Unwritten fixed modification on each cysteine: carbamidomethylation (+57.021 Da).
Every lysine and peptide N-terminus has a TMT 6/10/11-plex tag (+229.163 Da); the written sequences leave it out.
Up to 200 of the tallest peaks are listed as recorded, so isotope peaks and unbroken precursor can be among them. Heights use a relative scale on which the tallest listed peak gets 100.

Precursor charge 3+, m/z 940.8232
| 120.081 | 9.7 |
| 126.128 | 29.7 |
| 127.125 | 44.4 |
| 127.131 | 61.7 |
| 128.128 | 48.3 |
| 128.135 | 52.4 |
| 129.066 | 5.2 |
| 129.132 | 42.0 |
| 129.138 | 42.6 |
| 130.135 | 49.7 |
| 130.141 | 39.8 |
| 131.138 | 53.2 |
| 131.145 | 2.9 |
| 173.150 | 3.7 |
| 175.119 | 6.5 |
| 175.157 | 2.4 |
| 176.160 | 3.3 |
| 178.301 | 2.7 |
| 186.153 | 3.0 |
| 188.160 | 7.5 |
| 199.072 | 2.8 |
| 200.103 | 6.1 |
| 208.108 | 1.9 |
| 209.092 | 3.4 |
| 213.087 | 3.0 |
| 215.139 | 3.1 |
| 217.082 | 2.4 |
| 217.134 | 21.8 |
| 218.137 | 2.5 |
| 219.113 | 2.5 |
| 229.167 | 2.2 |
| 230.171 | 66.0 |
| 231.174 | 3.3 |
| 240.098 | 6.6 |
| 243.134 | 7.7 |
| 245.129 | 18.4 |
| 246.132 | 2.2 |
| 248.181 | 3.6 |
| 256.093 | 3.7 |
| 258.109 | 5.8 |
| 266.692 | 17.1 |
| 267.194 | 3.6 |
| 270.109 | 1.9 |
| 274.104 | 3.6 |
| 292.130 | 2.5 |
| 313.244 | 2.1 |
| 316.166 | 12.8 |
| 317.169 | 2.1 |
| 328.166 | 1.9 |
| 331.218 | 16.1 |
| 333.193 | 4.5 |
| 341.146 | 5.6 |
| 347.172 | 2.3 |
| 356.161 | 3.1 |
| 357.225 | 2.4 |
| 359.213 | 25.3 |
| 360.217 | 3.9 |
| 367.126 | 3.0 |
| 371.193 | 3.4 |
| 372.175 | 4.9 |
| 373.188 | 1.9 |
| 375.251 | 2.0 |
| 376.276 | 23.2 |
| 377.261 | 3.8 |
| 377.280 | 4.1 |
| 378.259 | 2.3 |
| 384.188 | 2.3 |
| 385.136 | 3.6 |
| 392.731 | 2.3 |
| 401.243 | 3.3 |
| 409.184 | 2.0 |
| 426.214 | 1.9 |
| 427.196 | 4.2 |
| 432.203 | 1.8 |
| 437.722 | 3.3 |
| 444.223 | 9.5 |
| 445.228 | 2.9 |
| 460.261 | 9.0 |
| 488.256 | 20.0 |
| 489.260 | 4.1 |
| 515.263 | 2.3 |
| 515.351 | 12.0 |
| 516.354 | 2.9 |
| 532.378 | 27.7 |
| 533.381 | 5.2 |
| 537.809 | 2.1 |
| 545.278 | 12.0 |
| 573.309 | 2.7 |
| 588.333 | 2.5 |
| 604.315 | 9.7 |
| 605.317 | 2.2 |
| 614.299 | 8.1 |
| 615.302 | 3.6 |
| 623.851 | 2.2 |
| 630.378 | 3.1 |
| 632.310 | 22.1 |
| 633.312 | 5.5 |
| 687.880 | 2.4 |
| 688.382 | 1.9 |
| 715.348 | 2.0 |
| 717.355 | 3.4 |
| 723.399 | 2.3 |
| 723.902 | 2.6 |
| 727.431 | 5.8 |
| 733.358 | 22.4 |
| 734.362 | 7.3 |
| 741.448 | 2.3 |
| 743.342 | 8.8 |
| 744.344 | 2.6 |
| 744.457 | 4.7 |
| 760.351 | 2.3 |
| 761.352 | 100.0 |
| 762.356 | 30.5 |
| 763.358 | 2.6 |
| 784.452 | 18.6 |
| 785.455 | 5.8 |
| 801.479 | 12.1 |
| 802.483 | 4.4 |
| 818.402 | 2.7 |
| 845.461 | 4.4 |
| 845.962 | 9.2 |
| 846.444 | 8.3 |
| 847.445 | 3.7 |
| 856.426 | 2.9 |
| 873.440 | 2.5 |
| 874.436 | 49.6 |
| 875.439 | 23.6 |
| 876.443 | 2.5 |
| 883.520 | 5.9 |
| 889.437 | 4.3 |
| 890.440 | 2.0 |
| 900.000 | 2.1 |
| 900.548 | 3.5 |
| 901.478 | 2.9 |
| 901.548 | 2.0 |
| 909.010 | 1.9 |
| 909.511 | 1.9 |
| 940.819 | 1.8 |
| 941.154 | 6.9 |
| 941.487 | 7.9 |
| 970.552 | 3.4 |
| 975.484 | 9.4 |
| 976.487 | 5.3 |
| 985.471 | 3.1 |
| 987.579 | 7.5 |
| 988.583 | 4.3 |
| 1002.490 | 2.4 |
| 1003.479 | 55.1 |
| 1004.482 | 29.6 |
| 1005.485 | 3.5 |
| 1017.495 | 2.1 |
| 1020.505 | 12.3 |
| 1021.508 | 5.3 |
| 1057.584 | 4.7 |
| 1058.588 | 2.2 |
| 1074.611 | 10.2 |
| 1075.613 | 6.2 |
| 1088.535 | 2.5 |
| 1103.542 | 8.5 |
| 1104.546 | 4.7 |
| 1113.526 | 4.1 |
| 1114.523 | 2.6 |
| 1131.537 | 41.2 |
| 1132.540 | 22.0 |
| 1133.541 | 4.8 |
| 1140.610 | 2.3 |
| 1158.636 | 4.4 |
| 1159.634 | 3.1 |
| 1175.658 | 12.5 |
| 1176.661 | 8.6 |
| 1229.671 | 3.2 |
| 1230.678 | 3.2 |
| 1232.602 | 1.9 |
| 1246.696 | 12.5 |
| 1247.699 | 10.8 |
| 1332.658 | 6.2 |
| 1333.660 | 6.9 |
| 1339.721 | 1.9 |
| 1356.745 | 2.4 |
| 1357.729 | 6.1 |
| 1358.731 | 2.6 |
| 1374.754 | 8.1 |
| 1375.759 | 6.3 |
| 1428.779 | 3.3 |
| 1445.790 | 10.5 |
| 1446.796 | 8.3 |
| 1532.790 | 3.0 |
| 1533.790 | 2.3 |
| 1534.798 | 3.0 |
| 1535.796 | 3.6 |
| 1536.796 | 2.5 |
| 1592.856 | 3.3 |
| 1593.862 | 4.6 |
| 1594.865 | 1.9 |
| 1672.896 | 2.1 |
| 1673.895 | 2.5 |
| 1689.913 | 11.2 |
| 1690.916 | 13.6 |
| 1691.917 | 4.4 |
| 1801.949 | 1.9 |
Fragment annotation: 120.081 is imm F, 126.128 is reporter ion, 127.125 is reporter ion, 127.131 is reporter ion, 128.128 is reporter ion, 128.135 is reporter ion, 129.132 is reporter ion, 129.138 is reporter ion, 130.135 is reporter ion, 130.141 is reporter ion, 131.138 is reporter ion, 131.145 is reporter ion, 199.072 is int. SE-H2O, 200.103 is int. AQ, 213.087 is int. PD, 215.139 is int. EL-CO, 217.082 is int. SE, 217.134 is int. PF-CO, 218.137 is int. PF-CO isotope, 219.113 is int. FA, 230.171 is cleaved tag, 231.174 is cleaved tag isotope, 240.098 is int. EQ-H2O, 243.134 is int. EL, 245.129 is int. PF, 246.132 is int. PF isotope, 256.093 is int. EGS-H2O, 258.109 is int. EQ, 266.692 is y2^2, 267.194 is y2^2 isotope, 270.109 is int. GPD, 274.104 is int. EGS, 316.166 is int. PFA, 317.169 is int. PFA isotope, 331.218 is a1, 347.172 is int. FAQ, 359.213 is b1, 360.217 is b1 isotope, 371.193 is int. LEQ, 372.175 is int. ELE, 373.188 is int. QPF, 376.276 is y1, 377.280 is y1 isotope, 392.731 is y5-NH3^2, 401.243 is y5^2, 444.223 is int. QPFA, 445.228 is int. QPFA isotope, 460.261 is a2, 488.256 is b2, 489.260 is b2 isotope, 515.263 is int. PFAQA, 515.351 is y2-NH3, 516.354 is y2-NH3 isotope, 532.378 is y2, 533.381 is y2 isotope, 537.809 is y8^2, 545.278 is b3, 588.333 is y9^2, 604.315 is a4, 605.317 is a4 isotope, 614.299 is b4-H2O, 615.302 is b4-H2O isotope, 623.851 is y10^2, 630.378 is y3-NH3, 632.310 is b4, 633.312 is b4 isotope, 687.880 is y11^2, 688.382 is y11^2 isotope, 723.399 is y12^2, 723.902 is y12^2 isotope, 727.431 is y4-NH3, 733.358 is a5, 734.362 is a5 isotope, 743.342 is b5-H2O, 744.344 is b5-H2O isotope, 744.457 is y4, 761.352 is b5, 762.356 is b5 isotope, 763.358 is b5 2nd isotope, 784.452 is y5-NH3, 785.455 is y5-NH3 isotope, 801.479 is y5, 802.483 is y5 isotope, 845.461 is y14^2, 846.444 is a6, 847.445 is a6 isotope, 856.426 is b6-H2O, 874.436 is b6, 875.439 is b6 isotope, 876.443 is b6 2nd isotope, 883.520 is y6-NH3, 900.548 is y6, 901.548 is y6 isotope, 940.819 is p^3, 970.552 is y7-NH3, 975.484 is a7, 976.487 is a7 isotope, 985.471 is b7-H2O, 987.579 is y7, 988.583 is y7 isotope, 1003.479 is b7, 1004.482 is b7 isotope, 1005.485 is b7 2nd isotope, 1057.584 is y8-NH3, 1058.588 is y8-NH3 isotope, 1074.611 is y8, 1075.613 is y8 isotope, 1103.542 is a8, 1104.546 is a8 isotope, 1113.526 is b8-H2O, 1114.523 is b8-H2O isotope, 1131.537 is b8, 1132.540 is b8 isotope, 1133.541 is b8 2nd isotope, 1158.636 is y9-NH3, 1159.634 is y9-NH3 isotope, 1175.658 is y9, 1176.661 is y9 isotope, 1229.671 is y10-NH3, 1230.678 is y10-NH3 isotope, 1246.696 is y10, 1247.699 is y10 isotope, 1356.745 is y11-H2O, 1357.729 is y11-NH3, 1358.731 is y11-NH3 isotope, 1374.754 is y11, 1375.759 is y11 isotope, 1445.790 is y12, 1446.796 is y12 isotope, 1592.856 is y13, 1593.862 is y13 isotope, 1594.865 is y13 2nd isotope, 1672.896 is y14-NH3, 1673.895 is y14-NH3 isotope, 1689.913 is y14, 1690.916 is y14 isotope, 1691.917 is y14 2nd isotope
Peptide: EEGSELEQPFAQATSSVGPDRK - 99%
Calculated monoisotopic mass: 2819.4343 Da | Error: +4.8 ppm | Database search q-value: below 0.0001 | Measured neutral mass: 2819.448 Da | Order not shown by the fragments: P19-D20

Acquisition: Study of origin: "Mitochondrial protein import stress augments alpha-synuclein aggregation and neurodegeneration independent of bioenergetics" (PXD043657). The sample analysed here came from Mus musculus. Sample conditions: material: spinal cord, Triton X-100 insoluble fraction; extract: 0.5% Triton X-100 insoluble fraction. Digest: trypsin. Instrument for these spectra: Orbitrap Fusion Lumos.